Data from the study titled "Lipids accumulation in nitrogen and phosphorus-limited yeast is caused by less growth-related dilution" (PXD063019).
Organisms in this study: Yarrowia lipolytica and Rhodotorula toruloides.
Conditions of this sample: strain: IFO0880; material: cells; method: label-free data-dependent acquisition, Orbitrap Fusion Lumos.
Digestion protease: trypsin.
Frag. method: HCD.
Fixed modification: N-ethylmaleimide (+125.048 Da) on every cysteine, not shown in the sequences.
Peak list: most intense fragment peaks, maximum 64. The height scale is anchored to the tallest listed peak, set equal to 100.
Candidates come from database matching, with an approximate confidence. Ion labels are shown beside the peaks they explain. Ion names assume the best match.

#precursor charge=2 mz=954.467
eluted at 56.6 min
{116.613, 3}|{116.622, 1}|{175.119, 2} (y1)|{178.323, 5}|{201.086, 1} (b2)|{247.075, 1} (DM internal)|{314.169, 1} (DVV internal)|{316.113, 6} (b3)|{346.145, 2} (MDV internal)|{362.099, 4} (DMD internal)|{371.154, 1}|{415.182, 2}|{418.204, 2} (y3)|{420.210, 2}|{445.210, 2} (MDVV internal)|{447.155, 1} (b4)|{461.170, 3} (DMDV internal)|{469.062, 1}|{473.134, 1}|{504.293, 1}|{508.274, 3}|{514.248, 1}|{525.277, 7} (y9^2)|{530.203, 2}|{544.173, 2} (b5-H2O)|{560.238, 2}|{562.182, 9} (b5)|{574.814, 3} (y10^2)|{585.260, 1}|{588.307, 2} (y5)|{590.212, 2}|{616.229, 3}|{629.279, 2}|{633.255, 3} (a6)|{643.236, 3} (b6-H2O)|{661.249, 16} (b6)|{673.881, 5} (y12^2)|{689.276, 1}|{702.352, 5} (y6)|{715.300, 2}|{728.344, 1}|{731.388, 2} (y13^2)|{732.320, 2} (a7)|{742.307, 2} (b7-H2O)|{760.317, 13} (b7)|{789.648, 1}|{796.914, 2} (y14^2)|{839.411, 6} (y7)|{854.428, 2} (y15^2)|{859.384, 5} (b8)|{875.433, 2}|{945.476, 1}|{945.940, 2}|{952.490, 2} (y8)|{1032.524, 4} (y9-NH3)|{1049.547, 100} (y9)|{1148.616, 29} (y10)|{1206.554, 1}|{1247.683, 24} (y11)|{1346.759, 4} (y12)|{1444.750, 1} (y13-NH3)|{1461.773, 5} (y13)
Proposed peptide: AEDMDVVVPIHNAVNER, probability 99%
Modifications: none
Theoretical neutral mass: 1906.9207 Da
Matched intensity: 86%
Cleavages seen: 13 of 16
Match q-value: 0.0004
Stretches of unproven order: A1-E2, A13-V14, N15-E16